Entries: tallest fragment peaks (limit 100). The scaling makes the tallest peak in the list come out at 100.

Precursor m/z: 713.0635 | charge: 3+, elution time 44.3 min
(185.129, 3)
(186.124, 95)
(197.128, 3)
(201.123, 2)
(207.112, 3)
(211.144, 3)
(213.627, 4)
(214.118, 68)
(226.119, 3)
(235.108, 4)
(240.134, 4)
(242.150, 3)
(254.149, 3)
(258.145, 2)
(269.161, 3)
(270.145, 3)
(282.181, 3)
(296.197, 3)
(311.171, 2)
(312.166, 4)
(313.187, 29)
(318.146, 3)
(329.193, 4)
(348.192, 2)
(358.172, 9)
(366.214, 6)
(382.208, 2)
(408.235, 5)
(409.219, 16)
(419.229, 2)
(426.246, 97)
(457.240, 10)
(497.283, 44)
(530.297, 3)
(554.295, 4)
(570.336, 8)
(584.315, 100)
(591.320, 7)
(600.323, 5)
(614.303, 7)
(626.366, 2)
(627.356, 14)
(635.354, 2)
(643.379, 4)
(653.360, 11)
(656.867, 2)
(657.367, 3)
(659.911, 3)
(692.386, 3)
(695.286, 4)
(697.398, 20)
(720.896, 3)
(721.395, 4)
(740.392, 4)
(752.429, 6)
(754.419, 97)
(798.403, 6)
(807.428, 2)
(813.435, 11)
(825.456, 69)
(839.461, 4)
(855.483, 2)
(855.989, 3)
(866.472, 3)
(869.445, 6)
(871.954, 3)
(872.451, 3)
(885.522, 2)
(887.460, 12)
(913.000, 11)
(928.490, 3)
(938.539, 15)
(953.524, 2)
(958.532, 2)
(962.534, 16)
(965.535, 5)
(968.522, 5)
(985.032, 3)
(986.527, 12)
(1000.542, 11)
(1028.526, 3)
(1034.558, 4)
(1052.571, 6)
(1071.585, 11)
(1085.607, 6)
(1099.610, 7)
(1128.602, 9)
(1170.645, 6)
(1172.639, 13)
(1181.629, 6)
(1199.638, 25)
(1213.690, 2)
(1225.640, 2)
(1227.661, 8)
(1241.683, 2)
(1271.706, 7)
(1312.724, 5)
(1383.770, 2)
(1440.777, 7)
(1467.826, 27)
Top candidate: NVVN[Deamidated]GGKPVVSFIAGISAPPGR
Est. probability: 0.99
Mods: deamidation on N4
Formula: C96H157N27O28
Intensity explained: 80%
Bonds covered: 16 of 21
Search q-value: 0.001
Protein: Succinate--CoA ligase [ADP-forming] subunit alpha, mitochondrial (CTHT_0068800, G0SH58)
Organism: Chaetomium thermophilum
Neutral mass: 2136.169 Da
Stretches of unproven order: N1-V2, G5-K7, P8-V9, G21-R22
Assigned peaks: int. IA (185.13), a2 (186.12), int. PV (197.13), int. IS (201.12), int. SF-28 (207.11), y4(2+) (213.63), b2 (214.12), int. SF (235.11), int. GIS-18 (240.13), int. IAG (242.15), int. GIS (258.15), int. PVV (296.20), y3-17 (312.17), b3 (313.19), y3 (329.19), int. SFI (348.19), int. N[Deamidated]GGK (358.17), y4-18 (408.24), y4-17 (409.22), int. SFIA (419.23), y4 (426.25), y5 (497.28), int. PVVSF (530.30), y6 (584.32), b12-18(2+) (591.32), b12(2+) (600.32), y13-18(2+) (627.36), int. PVVSFI (643.38), b13(2+) (656.87), b13(2+) iso1 (657.37), b14(2+) (692.39), y7 (697.40), b15(2+) (720.90), b15(2+) iso1 (721.40), y8 (754.42), y9 (825.46), y18(2+) (855.48), y18(2+) iso1 (855.99), b9 (866.47), y19(2+) (913.00), y10 (938.54), b20(2+) (953.52), y20(2+) (962.53), b10 (965.54), b11-18 (1034.56), b11 (1052.57), y11 (1085.61), y12 (1172.64), b12-18 (1181.63), b12 (1199.64), y13 (1271.71), b13 (1312.72), b14 (1383.77), b15 (1440.78), y15 (1467.83)

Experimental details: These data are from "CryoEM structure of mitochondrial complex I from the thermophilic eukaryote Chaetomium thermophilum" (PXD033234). organism=Thermochaetoides thermophila. The sample: material: purified mitochondrial complex I. Proteolytic enzyme: trypsin. Instrument: Orbitrap Fusion Lumos, HCD.